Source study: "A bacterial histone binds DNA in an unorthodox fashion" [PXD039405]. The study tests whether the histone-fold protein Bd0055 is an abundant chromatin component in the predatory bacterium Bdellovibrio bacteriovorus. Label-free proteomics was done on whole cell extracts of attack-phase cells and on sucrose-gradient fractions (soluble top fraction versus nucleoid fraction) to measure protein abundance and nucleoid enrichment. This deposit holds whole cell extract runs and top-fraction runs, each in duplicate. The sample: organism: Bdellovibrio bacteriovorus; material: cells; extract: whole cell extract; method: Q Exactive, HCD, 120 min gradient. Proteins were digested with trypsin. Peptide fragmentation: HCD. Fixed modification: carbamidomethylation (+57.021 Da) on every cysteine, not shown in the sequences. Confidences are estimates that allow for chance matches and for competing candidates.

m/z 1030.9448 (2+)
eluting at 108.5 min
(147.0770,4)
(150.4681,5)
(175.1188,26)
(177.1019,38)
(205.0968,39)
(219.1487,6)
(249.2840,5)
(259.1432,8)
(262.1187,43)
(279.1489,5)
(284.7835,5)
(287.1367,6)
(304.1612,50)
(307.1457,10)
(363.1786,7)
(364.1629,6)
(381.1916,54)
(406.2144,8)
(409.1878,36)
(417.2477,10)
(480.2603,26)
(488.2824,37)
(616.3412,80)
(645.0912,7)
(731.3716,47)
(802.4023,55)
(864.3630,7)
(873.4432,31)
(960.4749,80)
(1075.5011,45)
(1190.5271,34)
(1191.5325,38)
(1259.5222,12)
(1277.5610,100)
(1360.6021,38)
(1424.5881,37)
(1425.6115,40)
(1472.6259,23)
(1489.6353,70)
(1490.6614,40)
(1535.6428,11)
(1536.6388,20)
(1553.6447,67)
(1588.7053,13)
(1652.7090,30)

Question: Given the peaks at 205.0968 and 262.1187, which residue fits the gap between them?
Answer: Taking the difference yields 57.0219, in agreement with glycine (G), residue mass 57.0215.

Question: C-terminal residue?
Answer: Arginine (R).

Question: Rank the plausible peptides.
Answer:
1. GFGFVEM[Oxidation]SDDSAADQAIER: 0.99

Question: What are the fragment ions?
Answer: 175.1188 = y1+ | 304.1612 = y2+ | 417.2477 = y3+ | 488.2824 = y4+ | 616.3412 = y5+ | 731.3716 = y6+ | 802.4023 = y7+ | 873.4432 = y8+ | 960.4749 = y9+ | 1075.5011 = y10+ | 1190.5271 = y11+ | 1277.5610 = y12+ | 1424.5881 = y13+ | 1553.6447 = y14+ | 1652.7090 = y15+ | 205.0968 = b2+ | 262.1187 = b3+ | 409.1878 = b4+ | 287.1367 = y2-NH3+ | 1360.6021 = y13-CH4SO+ | 1489.6353 = y14-CH4SO+ | 1588.7053 = y15-CH4SO+ | 177.1019 = a2+ | 381.1916 = a4+ | 1191.5325 = y11+ M+1

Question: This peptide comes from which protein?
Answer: RNA-binding protein (B9G79_16620, A0A1Z3NCC2, Bdellovibrio bacteriovorus), residues 45 to 63.

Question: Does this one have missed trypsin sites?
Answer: None present.

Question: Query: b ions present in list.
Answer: b2, b3 and b4.